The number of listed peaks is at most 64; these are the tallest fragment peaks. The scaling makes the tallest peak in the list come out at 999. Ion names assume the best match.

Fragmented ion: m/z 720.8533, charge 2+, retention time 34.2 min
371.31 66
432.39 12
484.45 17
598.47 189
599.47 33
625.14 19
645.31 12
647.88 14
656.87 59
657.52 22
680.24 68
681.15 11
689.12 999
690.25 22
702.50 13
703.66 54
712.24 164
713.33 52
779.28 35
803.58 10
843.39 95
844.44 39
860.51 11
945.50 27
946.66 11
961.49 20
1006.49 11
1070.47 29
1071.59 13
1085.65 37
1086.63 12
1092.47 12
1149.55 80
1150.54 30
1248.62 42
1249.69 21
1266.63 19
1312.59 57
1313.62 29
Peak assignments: {"371.31": "y3", "598.47": "y5", "945.50": "y8", "1312.59": "y11", "656.87": "y11++", "843.39": "b7", "1070.47": "b9", "1266.63": "b11", "1248.62": "b11-H2O", "599.47": "y5 iso1", "946.66": "y8 iso1", "1071.59": "b9 iso1", "1313.62": "y11 iso1"}
Ranked matches:
- KYGM(+15.99)TMDNLPVR	55%
- KYGMTM(+15.99)DNLPVR	40%
From protein: Uncharacterized protein (CGI_10005411, K1R4R5)
Protein positions: 35-46
Protein's organism: Magallana gigas

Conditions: Species: Magallana gigas. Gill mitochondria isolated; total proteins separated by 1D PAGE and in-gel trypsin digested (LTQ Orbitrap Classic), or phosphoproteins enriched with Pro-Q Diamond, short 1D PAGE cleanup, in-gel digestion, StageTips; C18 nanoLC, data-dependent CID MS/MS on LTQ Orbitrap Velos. Conditions of this sample: material: gill mitochondria. Protease for the digest: trypsin. Fragmentation was carried out by CID. Expect fragment mass errors of up to 0.5 m/z.